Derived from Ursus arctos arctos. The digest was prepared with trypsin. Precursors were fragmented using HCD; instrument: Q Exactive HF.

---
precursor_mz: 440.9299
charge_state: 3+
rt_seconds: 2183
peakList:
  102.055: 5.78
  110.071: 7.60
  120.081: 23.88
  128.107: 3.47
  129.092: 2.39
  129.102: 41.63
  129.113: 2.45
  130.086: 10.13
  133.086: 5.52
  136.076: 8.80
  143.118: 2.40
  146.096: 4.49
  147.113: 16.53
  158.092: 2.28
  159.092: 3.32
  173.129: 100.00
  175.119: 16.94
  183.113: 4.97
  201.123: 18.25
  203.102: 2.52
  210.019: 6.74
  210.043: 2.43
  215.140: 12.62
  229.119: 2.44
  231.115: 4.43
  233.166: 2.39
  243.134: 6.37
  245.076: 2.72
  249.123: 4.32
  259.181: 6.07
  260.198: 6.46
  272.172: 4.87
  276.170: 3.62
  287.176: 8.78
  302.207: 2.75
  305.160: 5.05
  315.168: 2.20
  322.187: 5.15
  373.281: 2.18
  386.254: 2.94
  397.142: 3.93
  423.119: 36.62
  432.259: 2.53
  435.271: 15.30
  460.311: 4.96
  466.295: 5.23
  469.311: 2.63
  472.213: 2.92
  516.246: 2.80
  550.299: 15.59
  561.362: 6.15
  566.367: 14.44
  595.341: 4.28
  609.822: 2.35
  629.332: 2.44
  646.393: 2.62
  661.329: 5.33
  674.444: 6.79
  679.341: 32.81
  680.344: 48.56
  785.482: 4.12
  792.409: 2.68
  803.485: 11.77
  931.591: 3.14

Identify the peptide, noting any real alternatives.
IEFKELTSLLK [confident]

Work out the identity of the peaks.
102.055: imm(E)
120.081: imm(F)
129.102: y1-H2O
130.086: y1-NH3
147.113: y1
215.140: a2
243.134: b2
260.198: y2
315.168: b5-H2O++
373.281: y3
460.311: y4
466.295: y8++
561.362: y5
595.341: y10-H2O++
629.332: b5-H2O
674.444: y6
785.482: y7-H2O
803.485: y7
931.591: y8

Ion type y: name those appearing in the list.
y1, y2, y3, y4, y5, y6, y7 and y8.

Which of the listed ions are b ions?
b2.

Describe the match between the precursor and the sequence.
-1.7 ppm, based on a calculated m/z of 440.9306.